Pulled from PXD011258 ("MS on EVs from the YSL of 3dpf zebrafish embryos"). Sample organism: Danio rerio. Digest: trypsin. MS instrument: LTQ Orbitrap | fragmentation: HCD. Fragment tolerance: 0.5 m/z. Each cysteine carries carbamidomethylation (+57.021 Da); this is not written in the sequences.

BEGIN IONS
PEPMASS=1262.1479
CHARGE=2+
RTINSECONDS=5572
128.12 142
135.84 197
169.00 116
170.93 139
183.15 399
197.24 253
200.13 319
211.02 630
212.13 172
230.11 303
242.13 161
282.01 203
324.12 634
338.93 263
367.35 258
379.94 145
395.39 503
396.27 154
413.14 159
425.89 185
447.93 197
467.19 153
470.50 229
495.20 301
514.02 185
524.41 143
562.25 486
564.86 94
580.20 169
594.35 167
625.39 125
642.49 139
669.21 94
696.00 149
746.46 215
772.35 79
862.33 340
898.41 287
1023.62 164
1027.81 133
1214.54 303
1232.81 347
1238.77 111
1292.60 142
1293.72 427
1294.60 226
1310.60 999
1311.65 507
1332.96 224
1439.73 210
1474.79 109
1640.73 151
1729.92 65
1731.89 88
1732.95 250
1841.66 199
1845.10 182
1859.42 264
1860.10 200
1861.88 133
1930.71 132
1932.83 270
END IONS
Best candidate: VAVPLIAQGNSYPGEETQTFVFR (0.90)
Modified residues: none
Error: +0.3 ppm
Taxon: Danio rerio
Measured neutral mass: 2522.281 Da
Order not shown by the fragments: V1-A2, V3-P4, A7-Q8, G9-Y12, P13-E16, T17-Q18, T19-R23
Matched peaks: 170.93 (b2) | 242.13 (a3) | 367.35 (b4) | 669.21 (y5) | 898.41 (y7) | 1292.60 (b13-H2O or y11-H2O) | 1310.60 (y11) | 1311.65 (y11 13C) | 1731.89 (y15) | 1930.71 (y17)